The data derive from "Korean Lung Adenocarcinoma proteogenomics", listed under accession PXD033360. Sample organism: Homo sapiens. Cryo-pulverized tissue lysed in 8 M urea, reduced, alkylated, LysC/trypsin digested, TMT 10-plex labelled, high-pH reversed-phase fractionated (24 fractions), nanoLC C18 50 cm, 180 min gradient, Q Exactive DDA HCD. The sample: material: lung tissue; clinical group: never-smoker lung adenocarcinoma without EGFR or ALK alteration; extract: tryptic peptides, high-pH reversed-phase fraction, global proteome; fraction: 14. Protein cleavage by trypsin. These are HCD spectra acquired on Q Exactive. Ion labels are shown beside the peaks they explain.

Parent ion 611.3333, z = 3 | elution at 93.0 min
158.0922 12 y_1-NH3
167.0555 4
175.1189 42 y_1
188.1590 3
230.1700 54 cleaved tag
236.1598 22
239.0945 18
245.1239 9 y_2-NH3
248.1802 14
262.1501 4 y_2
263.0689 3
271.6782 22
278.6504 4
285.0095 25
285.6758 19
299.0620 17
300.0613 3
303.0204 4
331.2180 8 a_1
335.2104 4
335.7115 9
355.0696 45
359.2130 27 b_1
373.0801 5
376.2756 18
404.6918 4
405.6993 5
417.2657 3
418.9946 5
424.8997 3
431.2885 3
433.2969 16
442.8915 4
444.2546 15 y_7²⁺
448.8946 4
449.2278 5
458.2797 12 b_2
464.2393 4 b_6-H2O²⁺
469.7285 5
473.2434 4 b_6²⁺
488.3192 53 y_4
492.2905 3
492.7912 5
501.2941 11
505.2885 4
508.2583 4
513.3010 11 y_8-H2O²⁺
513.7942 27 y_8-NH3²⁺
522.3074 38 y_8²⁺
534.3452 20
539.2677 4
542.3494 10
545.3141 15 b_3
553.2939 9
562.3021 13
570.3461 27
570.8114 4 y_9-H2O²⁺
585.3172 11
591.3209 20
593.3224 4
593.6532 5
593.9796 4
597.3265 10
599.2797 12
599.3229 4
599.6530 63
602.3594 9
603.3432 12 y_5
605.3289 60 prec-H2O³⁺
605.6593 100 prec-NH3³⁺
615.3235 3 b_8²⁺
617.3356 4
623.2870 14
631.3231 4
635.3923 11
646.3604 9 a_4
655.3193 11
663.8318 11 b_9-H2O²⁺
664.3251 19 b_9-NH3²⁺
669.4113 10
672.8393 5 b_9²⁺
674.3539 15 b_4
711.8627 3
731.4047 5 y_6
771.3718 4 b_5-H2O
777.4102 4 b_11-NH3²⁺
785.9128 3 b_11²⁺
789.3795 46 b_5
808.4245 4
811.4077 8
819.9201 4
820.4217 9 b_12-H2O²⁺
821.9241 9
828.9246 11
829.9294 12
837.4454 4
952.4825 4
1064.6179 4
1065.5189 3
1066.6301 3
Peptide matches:
- [TMT6plex]-EVSEDRRQDLLSR	99%
Mods: a TMT 6/10/11-plex tag on the N-terminus
Calculated monoisotopic mass: 1830.9751 Da
Precursor mass error: +1.6 ppm
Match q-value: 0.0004
Source protein: Epiplakin (EPPK1, P58107)
Organism: Homo sapiens
Observed mass: 1830.978 Da